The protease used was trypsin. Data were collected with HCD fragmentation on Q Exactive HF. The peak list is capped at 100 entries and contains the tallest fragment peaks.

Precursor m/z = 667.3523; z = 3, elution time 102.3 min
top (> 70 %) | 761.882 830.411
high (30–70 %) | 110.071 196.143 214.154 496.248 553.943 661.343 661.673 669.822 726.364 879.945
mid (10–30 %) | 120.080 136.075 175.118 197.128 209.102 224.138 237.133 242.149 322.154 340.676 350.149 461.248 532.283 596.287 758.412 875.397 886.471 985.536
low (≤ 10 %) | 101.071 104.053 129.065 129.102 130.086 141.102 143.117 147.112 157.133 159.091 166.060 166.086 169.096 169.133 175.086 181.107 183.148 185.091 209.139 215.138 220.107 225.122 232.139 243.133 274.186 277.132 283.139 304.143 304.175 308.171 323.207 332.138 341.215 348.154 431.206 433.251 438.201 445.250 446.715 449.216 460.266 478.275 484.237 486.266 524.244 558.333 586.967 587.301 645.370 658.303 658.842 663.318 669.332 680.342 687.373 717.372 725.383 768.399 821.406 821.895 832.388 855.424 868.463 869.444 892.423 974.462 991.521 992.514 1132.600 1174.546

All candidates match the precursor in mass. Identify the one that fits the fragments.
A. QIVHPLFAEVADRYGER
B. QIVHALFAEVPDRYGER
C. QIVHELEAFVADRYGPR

Choice B (QIVHALFAEVPDRYGER). Tally of matched b and y ions: 10 for A, 16 for B and 7 for C.

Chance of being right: 0.99
Assigned peaks:
y13++ 761.882
y14++ 830.411
y15++ 879.945
parent-NH3+++ 661.673
y12++ 726.364
immonium H 110.071
a2 214.154
y8++ 496.248
parent-H2O+++ 661.343
y14+++ 553.943
y11++ 669.822
y1 175.118
immonium Y 136.075
b2-H2O 224.138
int VP 197.128
immonium F 120.080
b2 242.149
y5++ 340.676
y7-NH3 875.397
b4-NH3 461.248
int VH 237.133
int HA 209.102
b5-NH3 532.283
y10++ 596.287
b3-H2O 323.207
y5 680.342
y7-NH3++ 438.201
int VHA 308.171
b3 341.215
b9-NH3 992.514
y15+++ isotope 587.301
int VP-CO 169.133
y7++ 446.715
b6-NH3 645.370
b2-NH3 225.122
y14-H2O++ 821.406
int VH-CO 209.139
int HA-CO 181.107
y4 524.244
y7 892.423
y14-NH3++ 821.895
int FAE 348.154
y15+++ 586.967
b4-H2O 460.266
y5-NH3 663.318
a1 101.071
b4 478.275
y10-NH3 1174.546
y8-NH3 974.462